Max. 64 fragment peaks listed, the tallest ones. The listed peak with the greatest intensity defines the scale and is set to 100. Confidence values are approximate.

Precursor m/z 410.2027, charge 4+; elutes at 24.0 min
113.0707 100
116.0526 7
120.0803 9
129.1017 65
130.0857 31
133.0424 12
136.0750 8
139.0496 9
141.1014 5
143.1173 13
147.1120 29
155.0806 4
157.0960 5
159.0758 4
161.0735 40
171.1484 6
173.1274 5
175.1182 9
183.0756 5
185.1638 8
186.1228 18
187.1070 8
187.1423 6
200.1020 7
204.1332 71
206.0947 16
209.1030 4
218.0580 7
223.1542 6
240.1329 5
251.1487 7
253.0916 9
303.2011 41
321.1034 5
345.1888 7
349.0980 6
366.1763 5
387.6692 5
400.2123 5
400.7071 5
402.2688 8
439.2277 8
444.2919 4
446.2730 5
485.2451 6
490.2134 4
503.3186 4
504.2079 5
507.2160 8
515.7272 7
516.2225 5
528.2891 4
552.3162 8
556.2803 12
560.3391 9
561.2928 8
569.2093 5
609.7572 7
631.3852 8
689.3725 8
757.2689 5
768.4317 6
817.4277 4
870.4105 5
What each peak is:
147.1120,y1
204.1332,y2
303.2011,y3
402.2688,y4
503.3186,y5
560.3391,y6
768.4317,y8
349.0980,b2
757.2689,b6
504.2079,b8²⁺
129.1017,y1-H2O
130.0857,y1-NH3
186.1228,y2-H2O
187.1070,y2-NH3
609.7572,b11-H2O²⁺
161.0735,a1
321.1034,a2
366.1763,int DHI
133.0424,immonium C(cam)
Candidate: [Carbamidomethyl]-MC[Carbamidomethyl]GVDHIHAGTVVGK
Probability: 60%
Could also be: MC[Carbamidomethyl]GVDH[Carbamidomethyl]IHAGTVVGK, probability 10%

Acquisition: Sample: Phaeodactylum tricornutum. Recorded for this sample: material: cells. Proteolytic enzyme: trypsin. The data come from Q Exactive Plus.